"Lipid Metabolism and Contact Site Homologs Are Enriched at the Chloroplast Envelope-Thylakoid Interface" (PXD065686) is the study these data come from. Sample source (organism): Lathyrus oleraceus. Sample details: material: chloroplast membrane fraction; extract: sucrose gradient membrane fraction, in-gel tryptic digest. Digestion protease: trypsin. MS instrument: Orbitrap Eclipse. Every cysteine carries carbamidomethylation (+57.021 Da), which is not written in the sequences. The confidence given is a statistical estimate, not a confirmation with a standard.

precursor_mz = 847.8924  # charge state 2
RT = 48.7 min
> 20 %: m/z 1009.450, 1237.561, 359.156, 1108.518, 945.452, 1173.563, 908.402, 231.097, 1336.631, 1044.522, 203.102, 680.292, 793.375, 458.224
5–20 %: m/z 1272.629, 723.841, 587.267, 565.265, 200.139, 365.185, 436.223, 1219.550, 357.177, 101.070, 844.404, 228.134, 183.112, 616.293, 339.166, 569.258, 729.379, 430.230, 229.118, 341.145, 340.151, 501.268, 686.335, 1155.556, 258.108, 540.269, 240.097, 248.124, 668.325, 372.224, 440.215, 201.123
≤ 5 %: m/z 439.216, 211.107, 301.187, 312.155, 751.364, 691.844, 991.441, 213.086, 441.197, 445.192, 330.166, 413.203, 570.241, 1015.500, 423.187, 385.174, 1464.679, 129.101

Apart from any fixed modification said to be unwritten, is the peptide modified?
Yes, the peptide bears oxidation on M13.

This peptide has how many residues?
It contains 15 residues.

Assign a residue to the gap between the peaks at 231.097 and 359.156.
Observed difference: 128.059. Matching residue: glutamine (Q). Residue mass: 128.059.

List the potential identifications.
#1 TEQVEVTDIDEAM[Oxidation]AK | near certain

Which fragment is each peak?
y3+ +M[Oxidation]AK	365.185
y4+ +A	436.223
y5+ +E	565.265
y6+ +D	680.292
y7+ +I	793.375
y8+ +D	908.402
y9+ +T	1009.450
y10+ +V	1108.518
y11+ +E	1237.561
y12+ +V	1336.631
y13+ +Q	1464.679
b2+ +TE	231.097
b3+ +Q	359.156
b4+ +V	458.224
b5+ +E	587.267
b6+ +V	686.335
b9+ +TDI	1015.500
y1-H2O+	129.101
y2-H2O+	200.139
y2-NH3+	201.123
y3-CH4SO+	301.187
y4-CH4SO+	372.224
y5-CH4SO+	501.268
y6-CH4SO+	616.293
y7-CH4SO+	729.379
y8-CH4SO+	844.404
y9-CH4SO+	945.452
y9-H2O+	991.441
y10-CH4SO+	1044.522
y11-CH4SO+	1173.563
y11-H2O+	1219.550
y12-CH4SO+	1272.629
y13-H2O++	723.841
b2-H2O+	213.086
b3-H2O+	341.145
b4-H2O+	440.215
b4-NH3+	441.197
b5-H2O+	569.258
b5-NH3+	570.241
b6-H2O+	668.325
a2+	203.102
a4+	430.230
int(VE-H2O)	211.107
int(QV)	228.134
int(VE)	229.118
int(EQ-H2O)	240.097
int(EQ)	258.108
int(EVT-H2O)	312.155
int(EVT)	330.166
int(EQV-H2O)	339.166
int(EQV)	357.177
int(EVTD)	445.192
imm(Q)	101.070

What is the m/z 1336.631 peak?
m/z 1336.631 is assigned as y12+, that is, the last 12 residues (VEVTDIDEAMAK), charge 1+.

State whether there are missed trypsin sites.
No.

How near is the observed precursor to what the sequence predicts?
From the calculated m/z, 847.8931, an error of -0.8 ppm follows.